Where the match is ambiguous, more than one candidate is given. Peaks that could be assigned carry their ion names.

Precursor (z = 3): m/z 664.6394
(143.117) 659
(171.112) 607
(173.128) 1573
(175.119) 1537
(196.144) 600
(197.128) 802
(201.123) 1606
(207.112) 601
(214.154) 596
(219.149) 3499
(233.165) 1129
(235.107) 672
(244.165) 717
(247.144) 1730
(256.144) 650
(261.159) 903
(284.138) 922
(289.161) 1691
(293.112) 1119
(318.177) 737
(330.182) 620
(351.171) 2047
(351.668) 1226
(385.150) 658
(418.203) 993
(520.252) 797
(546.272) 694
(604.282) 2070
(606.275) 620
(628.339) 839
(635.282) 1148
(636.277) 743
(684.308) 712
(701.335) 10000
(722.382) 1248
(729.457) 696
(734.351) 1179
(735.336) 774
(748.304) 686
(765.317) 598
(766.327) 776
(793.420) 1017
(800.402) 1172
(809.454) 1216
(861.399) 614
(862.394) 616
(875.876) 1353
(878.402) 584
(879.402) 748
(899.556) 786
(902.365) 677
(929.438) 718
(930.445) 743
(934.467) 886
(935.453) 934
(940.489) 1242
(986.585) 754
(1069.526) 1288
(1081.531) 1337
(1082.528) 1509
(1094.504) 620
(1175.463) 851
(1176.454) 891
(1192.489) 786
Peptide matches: unidentified
Neutral mass: 1990.896 Da

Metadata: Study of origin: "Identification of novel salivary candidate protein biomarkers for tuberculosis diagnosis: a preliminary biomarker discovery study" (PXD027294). The sample derives from Homo sapiens. Saliva from people presenting with symptoms suggestive of tuberculosis was profiled by label-free shotgun proteomics to find candidate diagnostic protein biomarkers. Eleven confirmed TB cases were age-matched with eleven patients with other respiratory diseases, and pooled TB and non-TB samples were also run. Salivary proteins methanol/chloroform precipitated, FASP trypsin digestion, C18 desalting; nanoLC C18 (60 min 6-40% acetonitrile gradient) on Q Exactive Orbitrap, top-10 data-dependent acquisition, positive mode. The sample: material: saliva. The protease here was trypsin. Acquisition: HCD on Q Exactive.